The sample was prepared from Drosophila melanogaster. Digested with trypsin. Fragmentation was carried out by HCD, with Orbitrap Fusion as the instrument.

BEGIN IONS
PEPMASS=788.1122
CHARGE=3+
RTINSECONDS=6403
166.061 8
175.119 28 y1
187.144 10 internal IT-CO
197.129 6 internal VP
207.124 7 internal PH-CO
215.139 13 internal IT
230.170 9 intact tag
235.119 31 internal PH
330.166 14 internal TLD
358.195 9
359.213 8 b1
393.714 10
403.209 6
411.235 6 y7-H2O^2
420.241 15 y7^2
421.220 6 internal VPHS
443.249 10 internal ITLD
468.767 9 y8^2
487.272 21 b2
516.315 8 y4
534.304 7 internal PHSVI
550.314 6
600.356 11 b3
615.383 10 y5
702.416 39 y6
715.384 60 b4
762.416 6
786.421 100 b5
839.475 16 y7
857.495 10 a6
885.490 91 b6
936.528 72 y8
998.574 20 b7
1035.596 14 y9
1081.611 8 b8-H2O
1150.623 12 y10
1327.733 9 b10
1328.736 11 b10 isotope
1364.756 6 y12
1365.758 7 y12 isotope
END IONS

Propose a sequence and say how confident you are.
[+229.1629]-EQIDAVITLDVPHSVIIDR
Match probability: 99%

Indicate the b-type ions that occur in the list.
b1, b2, b3, b4, b5, b6, b7 and b10.

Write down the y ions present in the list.
y1, y4, y5, y6, y7, y8, y9, y10 and y12.

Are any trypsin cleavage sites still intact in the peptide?
There are none.

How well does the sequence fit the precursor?
The deviation from the calculated m/z of 788.1108 is +1.7 ppm.